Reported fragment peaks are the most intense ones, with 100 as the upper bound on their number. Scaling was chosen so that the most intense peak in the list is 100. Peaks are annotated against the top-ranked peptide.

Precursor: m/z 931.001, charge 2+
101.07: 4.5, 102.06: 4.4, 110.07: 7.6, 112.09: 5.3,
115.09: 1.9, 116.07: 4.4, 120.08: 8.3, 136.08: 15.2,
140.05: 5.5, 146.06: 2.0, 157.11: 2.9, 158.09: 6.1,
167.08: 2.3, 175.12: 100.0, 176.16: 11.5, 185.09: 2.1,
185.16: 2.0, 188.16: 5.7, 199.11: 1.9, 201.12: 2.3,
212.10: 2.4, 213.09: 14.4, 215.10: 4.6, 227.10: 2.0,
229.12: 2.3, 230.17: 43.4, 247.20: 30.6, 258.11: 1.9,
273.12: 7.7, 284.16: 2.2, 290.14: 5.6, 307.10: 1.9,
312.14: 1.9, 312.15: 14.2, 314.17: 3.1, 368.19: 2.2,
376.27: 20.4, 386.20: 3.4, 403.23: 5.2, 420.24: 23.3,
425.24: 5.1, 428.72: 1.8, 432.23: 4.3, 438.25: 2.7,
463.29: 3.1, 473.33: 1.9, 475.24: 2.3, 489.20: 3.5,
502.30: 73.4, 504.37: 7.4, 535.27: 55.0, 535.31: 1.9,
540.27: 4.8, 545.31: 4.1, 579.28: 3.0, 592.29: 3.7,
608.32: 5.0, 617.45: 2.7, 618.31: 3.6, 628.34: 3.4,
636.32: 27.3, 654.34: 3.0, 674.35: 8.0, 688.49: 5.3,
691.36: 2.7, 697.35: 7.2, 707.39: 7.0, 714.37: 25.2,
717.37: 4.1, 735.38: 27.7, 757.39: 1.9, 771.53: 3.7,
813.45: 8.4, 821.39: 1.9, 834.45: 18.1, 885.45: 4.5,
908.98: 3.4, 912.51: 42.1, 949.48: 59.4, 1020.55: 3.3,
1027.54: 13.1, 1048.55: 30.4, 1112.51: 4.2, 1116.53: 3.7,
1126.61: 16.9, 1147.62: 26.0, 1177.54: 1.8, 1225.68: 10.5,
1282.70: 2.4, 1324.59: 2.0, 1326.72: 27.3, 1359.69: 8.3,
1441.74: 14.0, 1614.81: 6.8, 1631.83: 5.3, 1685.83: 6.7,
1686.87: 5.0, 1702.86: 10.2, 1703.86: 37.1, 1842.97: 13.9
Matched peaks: y1 +R (175.12), y2 +D (290.14), y3 +I (403.23), y4 +V (502.30), y6 +PD (714.37), y7 +V (813.45), y8 +V (912.51), y9 +D (1027.54), y10 +V (1126.61), y11 +V (1225.68), y12 +T (1326.72), y13 +D (1441.74), b1 +(tmt)-W(kyn) (420.24), b2 +D (535.27), b3 +T (636.32), b4 +V (735.38), b5 +V (834.45), b6 +D (949.48), b7 +V (1048.55), b8 +V (1147.62), b10 +PD (1359.69), b13 +VID (1686.87), y1-H2O (157.11), y1-NH3 (158.09), y2-NH3 (273.12), y3-NH3 (386.20), y6-NH3 (697.35), b3-H2O (618.31), b4-H2O (717.37), a3 (608.32), a4 (707.39), a7 (1020.55), internal PD-CO (185.09), internal TV (201.12), internal PD (213.09), internal VD (215.10), internal ID (229.12), internal VPD (312.15), internal VVD (314.17), internal PDVI (425.24), internal PDVID (540.27), imm(R-NH3) (112.09), tag ion (230.17)
Candidate sequences:
  (tmt)-W(kyn)DTVVDVVPDVIDR (90%)
Chemical formula: C80[13C]4H134N19[15N]O27; Explained intensity: 71%; Cleavages seen: 12 of 13; Protein's organism: Nematostella vectensis; Precursor neutral mass: 1859.987 Da; Residues the ladder does not order: P9-D10

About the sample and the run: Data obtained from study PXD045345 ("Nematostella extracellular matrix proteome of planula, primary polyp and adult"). The specimen is from Nematostella vectensis. The sample: material: decellularized mesoglea (extracellular matrix). Peptides were produced with trypsin as the protease. Mass spectrometer: Q Exactive.